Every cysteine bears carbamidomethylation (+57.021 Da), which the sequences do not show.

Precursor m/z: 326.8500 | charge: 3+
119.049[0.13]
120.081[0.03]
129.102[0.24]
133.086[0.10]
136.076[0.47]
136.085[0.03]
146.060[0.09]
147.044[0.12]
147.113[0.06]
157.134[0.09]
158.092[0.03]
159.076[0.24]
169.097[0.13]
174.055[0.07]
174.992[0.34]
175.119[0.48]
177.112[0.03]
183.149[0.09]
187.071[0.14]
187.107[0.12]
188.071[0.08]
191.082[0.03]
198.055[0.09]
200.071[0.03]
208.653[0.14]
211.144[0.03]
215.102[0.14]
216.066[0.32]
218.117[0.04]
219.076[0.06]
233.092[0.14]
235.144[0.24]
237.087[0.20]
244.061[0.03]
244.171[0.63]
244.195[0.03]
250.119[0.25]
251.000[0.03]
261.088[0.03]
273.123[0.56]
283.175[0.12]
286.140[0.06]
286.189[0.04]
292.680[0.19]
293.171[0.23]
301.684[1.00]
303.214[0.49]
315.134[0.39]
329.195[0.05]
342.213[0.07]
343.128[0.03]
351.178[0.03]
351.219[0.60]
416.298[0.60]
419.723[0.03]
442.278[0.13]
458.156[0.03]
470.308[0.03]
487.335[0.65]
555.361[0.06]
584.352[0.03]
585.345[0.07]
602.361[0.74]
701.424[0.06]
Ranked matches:
1) NYVDALKR (confidence 0.99)
Chemical formula: C43H71N13O13
Theoretical neutral mass: 977.5294 Da
Share of listed intensity explained: 63%
Bond coverage: 6 of 7
Species: Homo sapiens
Residues whose order the peaks leave open: N1-Y2
Ions assigned: 136.076: imm(Y), 158.092: y1-NH3, 159.076: int. DA-CO, 175.119: y1, 187.071: int. DA, 187.107: int. VD-CO, 208.653: y3^2+, 215.102: int. VD, 244.171: y4^2+, 250.119: a2, 261.088: b2-NH3, 286.140: int. VDA, 286.189: y2-NH3, 292.680: y5-H2O^2+, 293.171: y5-NH3^2+, 301.684: y5^2+, 303.214: y2, 342.213: y6-H2O^2+, 351.219: y6^2+, 416.298: y3, 470.308: y4-NH3, 487.335: y4, 584.352: y5-H2O, 602.361: y5, 701.424: y6

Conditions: Source species: Homo sapiens. Peptides were generated by digestion with trypsin. Fragmentation used: HCD.